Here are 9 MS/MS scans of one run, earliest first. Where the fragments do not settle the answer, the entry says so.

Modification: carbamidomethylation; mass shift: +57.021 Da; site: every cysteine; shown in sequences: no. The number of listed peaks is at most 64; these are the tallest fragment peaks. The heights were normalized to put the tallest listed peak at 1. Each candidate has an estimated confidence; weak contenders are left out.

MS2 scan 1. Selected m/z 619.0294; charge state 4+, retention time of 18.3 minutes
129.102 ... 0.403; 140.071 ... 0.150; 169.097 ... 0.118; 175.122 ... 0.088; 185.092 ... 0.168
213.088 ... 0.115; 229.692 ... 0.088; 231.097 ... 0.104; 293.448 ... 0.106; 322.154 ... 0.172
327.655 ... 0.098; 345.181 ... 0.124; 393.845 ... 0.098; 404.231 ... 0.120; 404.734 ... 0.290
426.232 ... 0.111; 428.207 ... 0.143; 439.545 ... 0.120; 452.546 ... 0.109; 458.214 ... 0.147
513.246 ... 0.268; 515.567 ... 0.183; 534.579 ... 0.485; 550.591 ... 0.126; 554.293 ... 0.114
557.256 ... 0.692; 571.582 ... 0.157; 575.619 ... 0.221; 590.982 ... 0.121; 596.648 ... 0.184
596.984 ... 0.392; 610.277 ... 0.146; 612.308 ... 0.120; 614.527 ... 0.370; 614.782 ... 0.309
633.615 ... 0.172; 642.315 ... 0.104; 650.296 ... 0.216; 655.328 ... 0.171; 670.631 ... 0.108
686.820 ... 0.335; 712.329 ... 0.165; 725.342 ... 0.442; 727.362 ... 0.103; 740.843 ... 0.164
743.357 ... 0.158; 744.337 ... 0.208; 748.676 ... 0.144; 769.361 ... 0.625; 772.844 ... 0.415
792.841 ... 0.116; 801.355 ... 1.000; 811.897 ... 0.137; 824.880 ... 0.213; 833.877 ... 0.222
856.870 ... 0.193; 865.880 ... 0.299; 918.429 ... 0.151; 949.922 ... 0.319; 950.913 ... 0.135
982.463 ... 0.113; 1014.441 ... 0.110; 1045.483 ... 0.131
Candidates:
#1 ETSKEPAEGGDGSHRLGDAQEM[Oxidation]R: confident, 99%
Mass error: -2.0 ppm | Backbone bonds with an ion: 10 of 22 | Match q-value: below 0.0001 | Protein match: Synaptic vesicle membrane protein VAT-1 homolog-like (Vat1l, Q80TB8) | Organism: Mus musculus | Residues the ladder does not order: E1-T2, S3-K4, P6-A7, G12-D18, A19-E21, M22-R23
Peak assignments: 169.10 (int PA) | 213.09 (b2-H2O+) | 231.10 (b2+) | 322.15 (y2+) | 327.66 (b6-H2O++) | 426.23 (int KEPA) | 428.21 (b4-H2O+) | 458.21 (y12+++) | 515.57 (y14+++) | 534.58 (y15+++) | 557.26 (b5-H2O+) | 614.53 (precursor-H2O++++) | 614.78 (precursor-H2O++++ iso1) | 633.62 (y18+++) | 650.30 (y5+) | 686.82 (y12++) | 725.34 (b7-H2O+) | 740.84 (y14-CH4SO++) | 743.36 (b7+) | 744.34 (y13++) | 769.36 (y15-CH4SO++) | 772.84 (y14++) | 792.84 (y15-NH3++) | 801.36 (y15++) | 833.88 (y16-CH4SO++) | 856.87 (y16-H2O++) | 865.88 (y16++) | 949.92 (y18++) | 1014.44 (y19++)

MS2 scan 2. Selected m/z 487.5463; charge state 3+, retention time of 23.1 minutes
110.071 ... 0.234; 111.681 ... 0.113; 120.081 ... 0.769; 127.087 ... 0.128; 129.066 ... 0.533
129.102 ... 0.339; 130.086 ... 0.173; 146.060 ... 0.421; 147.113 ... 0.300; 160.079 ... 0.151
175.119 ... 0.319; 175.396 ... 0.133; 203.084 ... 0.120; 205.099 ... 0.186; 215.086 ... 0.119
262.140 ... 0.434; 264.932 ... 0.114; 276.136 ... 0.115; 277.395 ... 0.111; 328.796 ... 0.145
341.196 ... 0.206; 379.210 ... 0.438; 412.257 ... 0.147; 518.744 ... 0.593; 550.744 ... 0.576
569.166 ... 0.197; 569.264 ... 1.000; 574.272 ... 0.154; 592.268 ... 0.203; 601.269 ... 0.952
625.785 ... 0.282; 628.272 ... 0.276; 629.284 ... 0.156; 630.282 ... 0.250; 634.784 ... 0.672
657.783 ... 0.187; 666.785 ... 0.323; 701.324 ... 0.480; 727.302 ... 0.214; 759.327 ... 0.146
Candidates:
#1 GAMTSSM[Oxidation]ERDFGR: fairly confident, 90%
Mass error: -0.9 ppm | Backbone bonds with an ion: 5 of 12 | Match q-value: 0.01 | Residues the ladder does not order: G1-A2, S5-D10, F11-G12
Peak assignments: 120.08 (imm F) | 129.07 (b2+) | 175.12 (y1+) | 379.21 (y3+) | 518.74 (y9-CH4SO++) | 550.74 (y9++) | 592.27 (y10-H2O++) | 601.27 (y10++) | 634.78 (y11-CH4SO++) | 657.78 (y11-H2O++) | 666.79 (y11++)

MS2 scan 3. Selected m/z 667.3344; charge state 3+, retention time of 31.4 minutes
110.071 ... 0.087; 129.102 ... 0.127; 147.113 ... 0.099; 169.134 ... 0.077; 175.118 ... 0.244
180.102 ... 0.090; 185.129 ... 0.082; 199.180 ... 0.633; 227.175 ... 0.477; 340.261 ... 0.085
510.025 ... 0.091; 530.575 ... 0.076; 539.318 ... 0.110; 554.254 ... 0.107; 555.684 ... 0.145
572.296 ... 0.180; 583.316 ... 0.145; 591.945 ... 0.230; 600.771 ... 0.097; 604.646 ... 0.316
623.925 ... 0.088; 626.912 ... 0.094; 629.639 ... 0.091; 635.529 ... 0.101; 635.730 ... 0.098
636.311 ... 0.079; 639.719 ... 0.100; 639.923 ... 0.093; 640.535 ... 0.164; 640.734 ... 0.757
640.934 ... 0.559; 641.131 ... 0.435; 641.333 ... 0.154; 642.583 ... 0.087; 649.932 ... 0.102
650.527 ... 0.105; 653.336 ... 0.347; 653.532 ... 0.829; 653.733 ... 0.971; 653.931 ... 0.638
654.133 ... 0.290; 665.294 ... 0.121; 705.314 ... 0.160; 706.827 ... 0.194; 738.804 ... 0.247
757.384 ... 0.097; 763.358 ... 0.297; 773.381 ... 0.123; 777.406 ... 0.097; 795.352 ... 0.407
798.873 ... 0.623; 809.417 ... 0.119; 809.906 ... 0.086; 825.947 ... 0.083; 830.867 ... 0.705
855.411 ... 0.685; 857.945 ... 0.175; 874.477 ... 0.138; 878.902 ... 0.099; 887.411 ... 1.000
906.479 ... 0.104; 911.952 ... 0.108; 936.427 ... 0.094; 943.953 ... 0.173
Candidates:
#1 LLLAIM[Oxidation]ESRHDSENAER: leaning, 70%
#2 LLLALM[Oxidation]ESRHDSENAER: doubtful, 30%
I/L variants: identical fragment masses.
Peak assignments (best match): 110.07 (imm H) | 175.12 (y1+) | 199.18 (a2+) | 227.18 (b2+) | 340.26 (b3+) | 591.95 (y15+++) | 600.77 (y10++) | 629.64 (y16+++) | 665.29 (y11++) | 705.31 (y6+) | 738.80 (y12++) | 795.35 (y13++) | 798.87 (y14-CH4SO++) | 830.87 (y14++) | 855.41 (y15-CH4SO++) | 878.90 (y15-NH3++) | 887.41 (y15++) | 911.95 (y16-CH4SO++) | 943.95 (y16++)

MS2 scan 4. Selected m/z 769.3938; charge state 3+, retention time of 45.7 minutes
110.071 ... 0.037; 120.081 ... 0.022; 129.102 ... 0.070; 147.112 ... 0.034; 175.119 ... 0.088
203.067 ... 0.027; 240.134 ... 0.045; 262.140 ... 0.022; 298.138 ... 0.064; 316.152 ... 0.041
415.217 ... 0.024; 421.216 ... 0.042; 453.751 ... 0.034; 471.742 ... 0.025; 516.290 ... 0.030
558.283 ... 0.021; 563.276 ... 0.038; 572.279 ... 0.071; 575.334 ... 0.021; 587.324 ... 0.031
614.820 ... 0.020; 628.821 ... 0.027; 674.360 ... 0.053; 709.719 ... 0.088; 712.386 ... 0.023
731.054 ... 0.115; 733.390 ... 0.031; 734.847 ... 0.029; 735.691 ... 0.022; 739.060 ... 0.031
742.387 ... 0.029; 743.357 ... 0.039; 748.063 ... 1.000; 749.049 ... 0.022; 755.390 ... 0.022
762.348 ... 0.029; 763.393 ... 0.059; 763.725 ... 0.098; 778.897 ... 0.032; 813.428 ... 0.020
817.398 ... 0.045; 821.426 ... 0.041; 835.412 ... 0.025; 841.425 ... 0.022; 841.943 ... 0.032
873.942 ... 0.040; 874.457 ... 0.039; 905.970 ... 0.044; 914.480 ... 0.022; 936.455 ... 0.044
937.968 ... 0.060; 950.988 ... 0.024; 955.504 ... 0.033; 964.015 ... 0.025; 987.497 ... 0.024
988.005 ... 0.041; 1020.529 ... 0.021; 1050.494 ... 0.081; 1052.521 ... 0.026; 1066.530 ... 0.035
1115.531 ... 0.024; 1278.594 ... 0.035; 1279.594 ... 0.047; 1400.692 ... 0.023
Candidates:
#1 DSIVQLCTTRPERPM[Oxidation]AFLR: fairly confident, 90%
Mass error: -3.3 ppm | Backbone bonds with an ion: 8 of 18 | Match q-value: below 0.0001 | Protein match: cAMP-dependent protein kinase type I-alpha regulatory subunit (Prkar1a, Q9DBC7) | Organism: Mus musculus | Residues the ladder does not order: Q5-E12, P14-A16, F17-L18
Peak assignments: 120.08 (imm F) | 175.12 (y1+) | 203.07 (b2+) | 298.14 (b3-H2O+) | 316.15 (b3+) | 415.22 (b4+) | 453.75 (y7++) | 558.28 (y9-NH3++) | 731.05 (y18+++) | 748.06 (precursor-CH4SO+++) | 763.39 (precursor-H2O+++) | 763.73 (precursor-NH3+++) | 778.90 (b13++) | 817.40 (y13-NH3++) | 873.94 (y14-NH3++) | 936.46 (b16++) | 937.97 (y15-NH3++) | 987.50 (y16-NH3++) | 988.01 (y16-NH3++ iso1) | 1066.53 (b18++) | 1400.69 (b12+)

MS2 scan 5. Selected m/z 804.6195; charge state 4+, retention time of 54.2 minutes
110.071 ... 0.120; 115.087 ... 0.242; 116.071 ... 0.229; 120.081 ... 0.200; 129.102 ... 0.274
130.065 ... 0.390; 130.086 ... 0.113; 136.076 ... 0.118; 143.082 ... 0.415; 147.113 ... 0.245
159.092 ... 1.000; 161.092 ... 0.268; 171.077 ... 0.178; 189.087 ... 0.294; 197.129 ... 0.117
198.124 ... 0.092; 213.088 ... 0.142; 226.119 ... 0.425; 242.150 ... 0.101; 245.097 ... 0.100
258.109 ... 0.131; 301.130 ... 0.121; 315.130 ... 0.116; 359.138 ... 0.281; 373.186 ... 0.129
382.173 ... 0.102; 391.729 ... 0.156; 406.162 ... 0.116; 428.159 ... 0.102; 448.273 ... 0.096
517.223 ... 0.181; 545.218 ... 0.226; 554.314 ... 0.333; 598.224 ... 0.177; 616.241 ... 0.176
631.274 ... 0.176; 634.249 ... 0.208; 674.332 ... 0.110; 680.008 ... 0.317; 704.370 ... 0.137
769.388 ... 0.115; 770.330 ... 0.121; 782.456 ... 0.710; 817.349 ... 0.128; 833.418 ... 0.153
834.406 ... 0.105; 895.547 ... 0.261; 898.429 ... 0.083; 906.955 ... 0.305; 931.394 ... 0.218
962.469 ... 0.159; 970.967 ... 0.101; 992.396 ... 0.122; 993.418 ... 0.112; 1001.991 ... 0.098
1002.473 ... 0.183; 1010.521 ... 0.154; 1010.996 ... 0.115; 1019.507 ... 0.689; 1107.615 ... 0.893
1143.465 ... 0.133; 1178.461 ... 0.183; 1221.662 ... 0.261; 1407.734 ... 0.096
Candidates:
#1 STSGPGM[Oxidation]PM[Oxidation]NWPQFEEWNPDLPHTTAKK: fairly confident, 90%
Mass error: +0.0 ppm | Backbone bonds with an ion: 13 of 27 | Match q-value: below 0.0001 | Protein match: Protein kinase C and casein kinase substrate in neurons protein 1 (Pacsin1, Q61644) | Organism: Mus musculus | Residues the ladder does not order: S1-T2, S3-M7, P8-N10, P19-D20, P22-K27
Peak assignments: 110.07 (imm H) | 120.08 (imm F) | 129.10 (y1-H2O+) | 130.09 (y1-NH3+) | 147.11 (y1+) | 159.09 (imm W) | 161.09 (a2+) | 171.08 (b2-H2O+) | 189.09 (b2+) | 198.12 (int PQ-CO) | 213.09 (int PD) | 226.12 (int PQ) | 245.10 (int M[Oxidation]P) | 258.11 (b3-H2O+) | 301.13 (int NW) | 315.13 (b4-H2O+) | 359.14 (int PM[Oxidation]N) | 373.19 (int PQF) | 391.73 (y7++) | 406.16 (int FEE) | 448.27 (y8++) | 545.22 (int PM[Oxidation]NW) | 554.31 (y10++) | 616.24 (b7-H2O+) | 631.27 (int PQFEE) | 634.25 (b7+) | 680.01 (y17+++) | 704.37 (y12++) | 770.33 (int PM[Oxidation]NWPQ) | 782.46 (y7+) | 817.35 (int PQFEEW) | 833.42 (y14++) | 895.55 (y8+) | 898.43 (y15-NH3++) | 906.96 (y15++) | 962.47 (y16-NH3++) | 970.97 (y16++) | 992.40 (b10+) | 1011.00 (y17-NH3++) | 1019.51 (y17++) | 1107.62 (y10+) | 1178.46 (b11+) | 1221.66 (y11+) | 1407.73 (y12+)

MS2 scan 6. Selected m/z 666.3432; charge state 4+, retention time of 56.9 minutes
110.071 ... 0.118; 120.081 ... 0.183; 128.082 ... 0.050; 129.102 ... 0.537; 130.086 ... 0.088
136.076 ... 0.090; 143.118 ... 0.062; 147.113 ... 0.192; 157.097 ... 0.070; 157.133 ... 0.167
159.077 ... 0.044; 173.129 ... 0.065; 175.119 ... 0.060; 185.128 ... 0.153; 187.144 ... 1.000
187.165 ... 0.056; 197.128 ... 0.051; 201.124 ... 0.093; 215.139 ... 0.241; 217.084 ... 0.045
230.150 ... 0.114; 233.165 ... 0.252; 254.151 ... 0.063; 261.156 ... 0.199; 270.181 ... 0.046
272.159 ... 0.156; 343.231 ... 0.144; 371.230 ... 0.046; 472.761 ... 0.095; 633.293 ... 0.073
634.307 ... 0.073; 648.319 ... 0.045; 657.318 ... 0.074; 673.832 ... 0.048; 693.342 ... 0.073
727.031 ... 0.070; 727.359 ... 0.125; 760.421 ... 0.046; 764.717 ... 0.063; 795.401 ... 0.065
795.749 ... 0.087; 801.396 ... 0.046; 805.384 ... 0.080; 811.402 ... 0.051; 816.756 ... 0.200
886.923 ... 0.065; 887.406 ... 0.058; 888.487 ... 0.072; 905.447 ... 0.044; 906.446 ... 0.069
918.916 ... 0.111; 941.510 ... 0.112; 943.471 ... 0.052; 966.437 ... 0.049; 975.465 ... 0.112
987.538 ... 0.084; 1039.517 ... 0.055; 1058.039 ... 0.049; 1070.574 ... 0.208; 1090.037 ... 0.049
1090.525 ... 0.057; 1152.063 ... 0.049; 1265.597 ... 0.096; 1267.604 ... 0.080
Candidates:
#1 TIGVITKLDLM[Oxidation]DEGTDARDVLENK: fairly confident, 90%
Mass error: -3.5 ppm | Backbone bonds with an ion: 11 of 23 | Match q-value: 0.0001 | Residues the ladder does not order: T1-I2, D9-D12, E13-D16, A17-E22
Peak assignments: 129.10 (y1-H2O+) | 130.09 (y1-NH3+) | 147.11 (y1+) | 157.10 (int GV) | 159.08 (int GT) | 187.14 (a2+) | 197.13 (b2-H2O+) | 215.14 (b2+) | 217.08 (int TD) | 230.15 (int TK) | 254.15 (b3-H2O+) | 261.16 (y2+) | 270.18 (int IGV) | 272.16 (b3+) | 371.23 (b4+) | 472.76 (y8++) | 673.83 (y12++) | 693.34 (y18+++) | 727.03 (y19+++) | 727.36 (y19+++ iso1) | 764.72 (y20+++) | 801.40 (b22+++) | 816.76 (y22+++) | 886.92 (b17-NH3++) | 918.92 (y16++) | 966.44 (y17-H2O++) | 975.47 (y17++) | 1039.52 (y18++) | 1058.04 (y19-CH4SO++) | 1090.04 (y19++)

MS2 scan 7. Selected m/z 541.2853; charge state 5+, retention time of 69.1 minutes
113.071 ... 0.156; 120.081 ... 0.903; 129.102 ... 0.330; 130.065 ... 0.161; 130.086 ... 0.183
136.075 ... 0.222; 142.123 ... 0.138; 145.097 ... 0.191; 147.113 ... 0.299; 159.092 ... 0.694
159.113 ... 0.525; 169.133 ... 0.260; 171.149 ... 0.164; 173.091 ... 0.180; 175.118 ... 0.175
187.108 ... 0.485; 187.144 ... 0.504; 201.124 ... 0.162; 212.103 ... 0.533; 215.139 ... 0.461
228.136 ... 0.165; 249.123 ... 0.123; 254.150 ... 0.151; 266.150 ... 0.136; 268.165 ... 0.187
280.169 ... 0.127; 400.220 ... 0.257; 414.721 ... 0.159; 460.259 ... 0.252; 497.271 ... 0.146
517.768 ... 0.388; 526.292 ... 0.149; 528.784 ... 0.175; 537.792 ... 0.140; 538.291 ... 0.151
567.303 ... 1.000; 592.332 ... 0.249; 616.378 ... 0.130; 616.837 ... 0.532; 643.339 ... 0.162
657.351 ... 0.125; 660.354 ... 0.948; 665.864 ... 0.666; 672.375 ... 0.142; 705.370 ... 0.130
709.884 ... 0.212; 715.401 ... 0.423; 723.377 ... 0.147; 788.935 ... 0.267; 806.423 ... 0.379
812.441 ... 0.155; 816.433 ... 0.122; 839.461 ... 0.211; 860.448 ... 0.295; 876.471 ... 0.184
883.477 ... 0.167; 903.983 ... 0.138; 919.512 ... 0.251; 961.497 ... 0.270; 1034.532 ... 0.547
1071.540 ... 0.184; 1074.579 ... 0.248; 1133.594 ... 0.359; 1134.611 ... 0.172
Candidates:
#1 ATLNPVWNETFVFNLKPGDVERR: confident, 99%
Mass error: -2.8 ppm | Backbone bonds with an ion: 14 of 22 | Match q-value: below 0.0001 | Residues the ladder does not order: A1-T2, V6-N8, N14-K16, P17-D19, E21-R22
Peak assignments: 120.08 (imm F) | 145.10 (a2+) | 159.09 (imm W) | 173.09 (b2+) | 175.12 (y1+) | 268.17 (b3-H2O+) | 280.17 (y4++) | 400.22 (b4+) | 414.72 (y7++) | 460.26 (y3+) | 497.27 (b5+) | 526.29 (y13+++) | 592.33 (y10++) | 657.35 (y11-NH3++) | 665.86 (y11++) | 715.40 (y12++) | 788.94 (y13++) | 806.42 (y20+++) | 839.46 (y14++) | 903.98 (y15++)

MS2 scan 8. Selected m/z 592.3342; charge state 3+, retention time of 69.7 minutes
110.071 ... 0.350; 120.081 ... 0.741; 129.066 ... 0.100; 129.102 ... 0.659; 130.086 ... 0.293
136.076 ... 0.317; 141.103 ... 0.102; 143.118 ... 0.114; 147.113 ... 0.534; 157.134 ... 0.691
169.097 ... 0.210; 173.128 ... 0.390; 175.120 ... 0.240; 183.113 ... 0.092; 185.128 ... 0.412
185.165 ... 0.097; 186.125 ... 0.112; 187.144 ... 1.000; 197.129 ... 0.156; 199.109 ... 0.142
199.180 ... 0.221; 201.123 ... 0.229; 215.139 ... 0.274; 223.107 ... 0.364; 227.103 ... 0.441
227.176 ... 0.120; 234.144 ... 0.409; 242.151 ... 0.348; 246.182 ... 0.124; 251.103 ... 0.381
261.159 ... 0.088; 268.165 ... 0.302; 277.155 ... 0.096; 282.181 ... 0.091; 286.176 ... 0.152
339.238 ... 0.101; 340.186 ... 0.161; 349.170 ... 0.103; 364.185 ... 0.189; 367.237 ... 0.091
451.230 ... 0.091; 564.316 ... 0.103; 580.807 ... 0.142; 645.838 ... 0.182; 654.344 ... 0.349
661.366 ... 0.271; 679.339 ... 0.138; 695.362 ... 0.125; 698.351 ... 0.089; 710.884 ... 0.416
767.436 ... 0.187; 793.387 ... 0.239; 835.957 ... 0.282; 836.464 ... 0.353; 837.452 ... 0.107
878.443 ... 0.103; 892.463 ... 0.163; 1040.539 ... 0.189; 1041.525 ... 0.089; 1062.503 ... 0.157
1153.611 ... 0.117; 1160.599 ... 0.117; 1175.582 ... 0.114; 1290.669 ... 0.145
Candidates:
#1 AGLILFGNDDRMLLVK: fairly confident, 90%
Mass error: -0.2 ppm | Backbone bonds with an ion: 7 of 15 | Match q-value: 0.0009 | Protein match: Cytosolic 10-formyltetrahydrofolate dehydrogenase (Aldh1l1, Q8R0Y6) | Organism: Mus musculus | Residues the ladder does not order: A1-G2, G7-L14
Peak assignments: 120.08 (imm F) | 129.07 (b2+) | 129.10 (y1-H2O+) | 130.09 (y1-NH3+) | 147.11 (y1+) | 242.15 (b3+) | 246.18 (y2+) | 580.81 (y10++) | 645.84 (y11-NH3++) | 654.34 (y11++) | 710.88 (y12++) | 767.44 (y13++) | 1160.60 (y10+) | 1290.67 (y11-NH3+)

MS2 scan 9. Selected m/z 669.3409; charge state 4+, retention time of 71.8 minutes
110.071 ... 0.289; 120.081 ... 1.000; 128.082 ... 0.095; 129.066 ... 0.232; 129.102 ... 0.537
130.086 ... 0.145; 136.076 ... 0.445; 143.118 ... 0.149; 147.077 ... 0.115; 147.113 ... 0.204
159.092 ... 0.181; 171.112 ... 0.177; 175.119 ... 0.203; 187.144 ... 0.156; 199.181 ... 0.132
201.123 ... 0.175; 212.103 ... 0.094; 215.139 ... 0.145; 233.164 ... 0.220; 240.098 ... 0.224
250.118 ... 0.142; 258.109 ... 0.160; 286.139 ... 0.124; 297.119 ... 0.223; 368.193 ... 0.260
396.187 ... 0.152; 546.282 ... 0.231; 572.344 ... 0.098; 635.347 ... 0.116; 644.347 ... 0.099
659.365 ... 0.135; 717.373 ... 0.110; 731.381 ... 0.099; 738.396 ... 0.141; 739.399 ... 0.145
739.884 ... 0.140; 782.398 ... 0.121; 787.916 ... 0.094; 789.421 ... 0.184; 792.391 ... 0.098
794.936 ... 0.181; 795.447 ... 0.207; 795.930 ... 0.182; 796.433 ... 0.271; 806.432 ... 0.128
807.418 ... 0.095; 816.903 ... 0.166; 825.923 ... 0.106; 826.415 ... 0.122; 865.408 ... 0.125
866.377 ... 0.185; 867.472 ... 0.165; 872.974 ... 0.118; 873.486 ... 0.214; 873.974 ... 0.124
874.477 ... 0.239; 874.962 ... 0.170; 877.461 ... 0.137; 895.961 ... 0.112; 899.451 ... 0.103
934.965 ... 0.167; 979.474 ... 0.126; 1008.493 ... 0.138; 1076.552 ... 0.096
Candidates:
#1 ISRDRLSASSLTM[Oxidation]ESFAFLWAGGR: fairly confident, 90%
Mass error: +0.4 ppm | Backbone bonds with an ion: 9 of 23 | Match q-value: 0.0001 | Residues the ladder does not order: I1-S2, R3-T12, M13-E14, W20-G23
Peak assignments: 120.08 (imm F) | 159.09 (imm W) | 175.12 (y1+) | 201.12 (b2+) | 546.28 (y5+) | 635.35 (b12-H2O++) | 644.35 (b12++) | 659.37 (y6+) | 782.40 (b14++) | 792.39 (y14-H2O++) | 806.43 (y7+) | 816.90 (b15-H2O++) | 825.92 (b15++) | 877.46 (y8+) | 899.45 (b16++) | 934.97 (b17++) | 1008.49 (b18++)

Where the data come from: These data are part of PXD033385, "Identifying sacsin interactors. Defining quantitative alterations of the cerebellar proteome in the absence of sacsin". Organisms in this study: Homo sapiens and Mus musculus. The study asks what sacsin, the protein lost in the neurodegenerative ataxia ARSACS, does in neurons. Endogenous sacsin was immunoprecipitated from SH-SY5Y cells differentiated into neurons, with SACS knockout cells as the negative control, to find its interactors. Label-free proteomics compared cerebella of 5-month-old Sacs knockout and wild-type mice (3 each, each injected twice). The sample: strain: C57BL/6; material: cerebellum; genotype: Sacs knockout; extract: whole tissue lysate (8 M urea); method: Orbitrap Exploris 480. Protein digestion was performed with trypsin. The peptide ions were fragmented by HCD.